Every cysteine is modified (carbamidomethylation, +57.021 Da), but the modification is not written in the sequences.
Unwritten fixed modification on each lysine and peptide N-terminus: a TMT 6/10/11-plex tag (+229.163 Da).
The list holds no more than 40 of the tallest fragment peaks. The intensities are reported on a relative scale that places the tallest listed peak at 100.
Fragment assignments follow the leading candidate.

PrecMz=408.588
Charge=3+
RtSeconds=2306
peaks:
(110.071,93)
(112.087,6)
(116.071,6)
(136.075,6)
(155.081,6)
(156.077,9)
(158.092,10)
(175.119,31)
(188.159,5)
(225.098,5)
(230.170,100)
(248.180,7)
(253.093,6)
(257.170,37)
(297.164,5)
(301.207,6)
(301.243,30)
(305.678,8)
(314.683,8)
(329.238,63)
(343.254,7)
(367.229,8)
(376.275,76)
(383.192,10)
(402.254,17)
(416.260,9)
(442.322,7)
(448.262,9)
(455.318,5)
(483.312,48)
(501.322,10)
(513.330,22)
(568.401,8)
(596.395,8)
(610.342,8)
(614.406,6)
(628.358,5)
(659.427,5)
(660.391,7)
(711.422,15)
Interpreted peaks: imm. H 110.071; internal PG 155.081; internal DH-CO 225.098; cleaved tag 230.170; internal DH 253.093; y2++ 257.170; a1+ 301.243; y3-H2O++ 305.678; y3++ 314.683; b1+ 329.238; y1+ 376.275; internal PGLD 383.192; y6++ 448.262; a3+ 455.318; b3+ 483.312; y2+ 513.330; a4+ 568.401; b4+ 596.395; y3+ 628.358; b5+ 711.422
Peptide call: VPGLDHK
Probability correct: 0.99
PTMs: only the fixed ones
Elemental formula: C50[13C]8H96N12[15N]2O14
Monoisotopic mass: 1222.7440 Da
Bond coverage: 5 of 6
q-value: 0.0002
Measured neutral mass: 1222.742 Da
Order not shown by the fragments: P2-G3

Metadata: Peptides were produced with trypsin as the protease.